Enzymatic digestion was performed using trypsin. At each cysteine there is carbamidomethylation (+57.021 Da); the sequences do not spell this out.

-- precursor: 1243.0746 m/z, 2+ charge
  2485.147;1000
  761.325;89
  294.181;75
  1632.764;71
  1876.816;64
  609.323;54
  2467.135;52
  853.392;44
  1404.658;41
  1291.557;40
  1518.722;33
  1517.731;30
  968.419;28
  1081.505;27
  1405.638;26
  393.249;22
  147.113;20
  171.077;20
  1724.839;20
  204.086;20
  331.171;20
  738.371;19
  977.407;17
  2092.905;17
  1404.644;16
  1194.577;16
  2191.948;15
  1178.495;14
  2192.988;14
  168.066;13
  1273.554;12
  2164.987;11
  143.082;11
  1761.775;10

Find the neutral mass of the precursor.
2484.135 Da, the result of (m/z minus 1.00728) times 2.

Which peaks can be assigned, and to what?
147.113: y1 +K, 294.181: y2 +F, 393.249: y3 +V, 609.323: y5 +SE, 853.392: y7 +ED, 968.419: y8 +D, 1081.505: y9 +L, 1194.577: y10 +L, 1724.839: y16, 331.171: b3 +SSR, 761.325: b7, 977.407: b9 +SE, 1291.557: b13, 1404.644: b14 +L, 1517.731: b15 +L, 1632.764: b16 +D, 1761.775: b17 +E, 1876.816: b18 +D, 2092.905: b20 +SE, 2191.948: b21 +V, 1273.554: b13-H2O, 2485.147: p, 1405.638: b14 isotope, 1518.722: b15 isotope

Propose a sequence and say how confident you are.
SSRPSMDSEGGSLLLDEDSEVFK
Estimated probability: 0.99

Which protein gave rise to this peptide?
PDZ and LIM domain protein 2 (PDLIM2, Q96JY6), residues 202 to 224.

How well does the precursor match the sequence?
The mass error is +0.8 ppm, as the calculated m/z is 1243.0736.